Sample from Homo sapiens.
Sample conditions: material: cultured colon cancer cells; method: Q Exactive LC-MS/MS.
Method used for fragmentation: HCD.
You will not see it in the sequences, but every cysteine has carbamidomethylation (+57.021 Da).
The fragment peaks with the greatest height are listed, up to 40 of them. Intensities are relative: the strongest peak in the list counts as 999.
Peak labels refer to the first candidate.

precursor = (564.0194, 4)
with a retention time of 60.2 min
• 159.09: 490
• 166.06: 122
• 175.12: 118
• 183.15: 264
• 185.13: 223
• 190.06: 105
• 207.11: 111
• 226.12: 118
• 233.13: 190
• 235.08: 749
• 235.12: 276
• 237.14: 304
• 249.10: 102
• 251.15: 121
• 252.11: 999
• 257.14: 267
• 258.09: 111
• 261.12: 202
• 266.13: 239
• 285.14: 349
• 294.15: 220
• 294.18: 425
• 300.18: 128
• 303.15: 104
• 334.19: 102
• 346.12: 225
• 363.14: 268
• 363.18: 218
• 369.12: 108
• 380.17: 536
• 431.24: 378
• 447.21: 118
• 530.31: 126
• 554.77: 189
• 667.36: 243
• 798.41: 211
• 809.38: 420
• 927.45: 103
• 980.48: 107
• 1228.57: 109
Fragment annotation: [(294.18, "y2 +FK"), (431.24, "y3 +H"), (530.31, "y4 +V"), (667.36, "y5 +H"), (334.19, "y5++"), (798.41, "y6 +M"), (927.45, "y7 +E"), (1228.57, "y9 +DW"), (252.11, "b2 +NH"), (380.17, "b3 +Q"), (257.14, "y4-NH3++"), (235.08, "b2-NH3"), (363.14, "b3-NH3"), (226.12, "internal QP"), (237.14, "internal HV"), (258.09, "internal PC"), (266.13, "internal HQ"), (285.14, "internal HF"), (363.18, "internal HQP"), (159.09, "W immonium")]
Best match: NHQPCFLKDWEMHVHFK
P(correct): 99%
PTMs: only the fixed ones; Theoretical neutral mass: 2252.0408 Da; Intensity explained: 65%; Cleavages seen: 9 of 16; From protein: Vesicular integral-membrane protein VIP36 (LMAN2, Q12907); Protein positions: 103-119; Taxon: Homo sapiens; Order not shown by the fragments: N1-H2, P4-K8, D9-W10, F16-K17